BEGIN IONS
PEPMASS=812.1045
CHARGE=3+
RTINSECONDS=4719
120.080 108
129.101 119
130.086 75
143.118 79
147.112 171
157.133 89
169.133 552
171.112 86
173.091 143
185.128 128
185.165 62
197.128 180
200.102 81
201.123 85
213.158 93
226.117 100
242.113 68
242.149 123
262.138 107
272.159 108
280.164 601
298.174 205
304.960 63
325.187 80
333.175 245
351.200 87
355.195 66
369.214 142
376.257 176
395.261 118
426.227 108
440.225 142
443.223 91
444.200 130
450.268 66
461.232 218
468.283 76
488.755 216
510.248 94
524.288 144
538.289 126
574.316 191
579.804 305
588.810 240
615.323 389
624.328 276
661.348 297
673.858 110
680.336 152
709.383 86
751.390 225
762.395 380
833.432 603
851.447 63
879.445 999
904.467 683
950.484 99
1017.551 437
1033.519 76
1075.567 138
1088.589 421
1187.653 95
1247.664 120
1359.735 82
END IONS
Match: MQLHGIAQPVTAVALAATSLQADK (firm, 99%)
Mods: none
Chemical formula: C106H180N30O33S
Explained intensity: 88%
Bond coverage: 18 of 23
Source protein: GA-binding protein alpha chain (Gabpa, Q00422)
Residues: 429-452
Taxon: Mus musculus
Measured neutral mass: 2433.292 Da
Ion assignments: {"y1-H2O": 129.10, "y1-NH3": 130.09, "int(GI-CO)": 143.12, "y1": 147.11, "int(IA-CO)": 157.13, "int(PV-CO)": 169.13, "int(GI)": 171.11, "int(TA)": 173.09, "int(IA)": 185.13, "int(PV)": 197.13, "int(AQ)": 200.10, "int(VT)": 201.12, "int(QP)": 226.12, "int(QL)": 242.15, "y2": 262.14, "int(VTA)": 272.16, "int(PVT-H2O)": 280.16, "int(PVT)": 298.17, "int(QPV)": 325.19, "y3": 333.18, "int(PVTA)": 369.21, "b8(2+)": 440.23, "y4-H2O": 443.22, "y4-NH3": 444.20, "y4": 461.23, "int(PVTAV)": 468.28, "b9(2+)": 488.76, "b4": 510.25, "b10(2+)": 538.29, "y5": 574.32, "b11-H2O(2+)": 579.80, "b11(2+)": 588.81, "b12-H2O(2+)": 615.32, "b12(2+)": 624.33, "y6": 661.35, "b13(2+)": 673.86, "b14(2+)": 709.38, "b7": 751.39, "y7": 762.40, "y8": 833.43, "a8": 851.45, "b8": 879.45, "y9": 904.47, "y10": 1017.55, "b10": 1075.57, "y11": 1088.59, "y12": 1187.65, "b12": 1247.66, "y14": 1359.74}

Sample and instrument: In terms of species, the sample is from Mus musculus. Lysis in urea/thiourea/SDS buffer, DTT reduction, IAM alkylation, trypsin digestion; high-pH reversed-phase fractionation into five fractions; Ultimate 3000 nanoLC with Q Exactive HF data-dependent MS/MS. Conditions of this sample: material: male germ cells; fraction: fraction 5. Digestion protease: trypsin. MS instrument: Q Exactive HF | fragmentation: HCD.